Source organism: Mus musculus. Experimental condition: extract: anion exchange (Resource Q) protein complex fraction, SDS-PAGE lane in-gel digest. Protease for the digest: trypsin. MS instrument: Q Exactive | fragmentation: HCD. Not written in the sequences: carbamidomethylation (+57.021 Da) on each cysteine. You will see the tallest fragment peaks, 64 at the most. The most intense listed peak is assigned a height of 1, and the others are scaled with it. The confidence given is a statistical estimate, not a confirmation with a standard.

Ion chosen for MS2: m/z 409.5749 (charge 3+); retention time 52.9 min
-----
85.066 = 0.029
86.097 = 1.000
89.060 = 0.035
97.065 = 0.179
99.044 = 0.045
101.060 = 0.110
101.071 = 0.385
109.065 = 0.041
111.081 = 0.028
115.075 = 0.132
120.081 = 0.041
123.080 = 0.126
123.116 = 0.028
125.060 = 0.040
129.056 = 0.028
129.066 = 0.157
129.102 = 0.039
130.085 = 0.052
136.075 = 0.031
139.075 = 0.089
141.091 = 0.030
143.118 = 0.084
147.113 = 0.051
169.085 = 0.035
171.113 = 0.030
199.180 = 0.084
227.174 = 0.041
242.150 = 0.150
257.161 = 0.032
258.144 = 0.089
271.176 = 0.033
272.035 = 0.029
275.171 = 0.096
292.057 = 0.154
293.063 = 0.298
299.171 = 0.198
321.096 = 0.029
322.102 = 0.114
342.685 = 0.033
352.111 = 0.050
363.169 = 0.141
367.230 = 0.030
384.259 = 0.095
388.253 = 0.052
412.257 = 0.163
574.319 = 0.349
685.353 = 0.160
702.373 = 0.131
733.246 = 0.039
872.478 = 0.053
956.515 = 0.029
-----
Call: GAILGIQGEIQK
Estimated confidence: 99%
Modifications: none | Bonds covered: 9 of 11 | Neutral mass: 1225.703 Da
Fragment assignments: imm(L/I) 86.10; a2 101.07; b2 129.07; y1-18 129.10; y1-17 130.09; LG-28 internal 143.12; y1 147.11; LG internal 171.11; IL-28 internal 199.18; IL internal 227.17; b3 242.15; y2-18 257.16; y2-17 258.14; y2 275.17; GIQ internal 299.17; y6-18^2 342.69; a5 384.26; y3 388.25; b5 412.26; y5 574.32; y6-17 685.35; y6 702.37; y8 872.48